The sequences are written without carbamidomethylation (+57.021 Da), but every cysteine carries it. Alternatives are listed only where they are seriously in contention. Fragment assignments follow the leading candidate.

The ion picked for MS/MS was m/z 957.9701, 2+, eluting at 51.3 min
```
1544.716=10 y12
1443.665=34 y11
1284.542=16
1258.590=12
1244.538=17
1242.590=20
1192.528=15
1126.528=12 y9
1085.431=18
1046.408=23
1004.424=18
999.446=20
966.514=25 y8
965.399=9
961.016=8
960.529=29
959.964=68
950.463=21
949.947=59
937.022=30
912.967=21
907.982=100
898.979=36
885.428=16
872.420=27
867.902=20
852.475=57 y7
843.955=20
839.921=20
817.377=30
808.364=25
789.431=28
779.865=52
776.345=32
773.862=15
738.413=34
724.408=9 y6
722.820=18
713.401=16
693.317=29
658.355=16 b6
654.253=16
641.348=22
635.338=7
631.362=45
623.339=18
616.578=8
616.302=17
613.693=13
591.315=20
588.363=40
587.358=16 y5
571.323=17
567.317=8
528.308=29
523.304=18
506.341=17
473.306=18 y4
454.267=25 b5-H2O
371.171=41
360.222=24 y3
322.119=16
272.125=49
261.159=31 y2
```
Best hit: LGLSTWMCNQHNIVNK (confidence 0.99)
PTMs: only the fixed ones
Elemental formula: C82H131N25O24S2
Theoretical neutral mass: 1913.9240 Da
Explained intensity: 17%
Observed mass: 1913.926 Da

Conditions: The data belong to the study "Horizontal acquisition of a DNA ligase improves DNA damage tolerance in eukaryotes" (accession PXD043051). The biological material was derived from Adineta vaga. Sample conditions: material: whole animal soluble protein extract. Proteolysis was carried out with trypsin. Spectra from timsTOF Pro.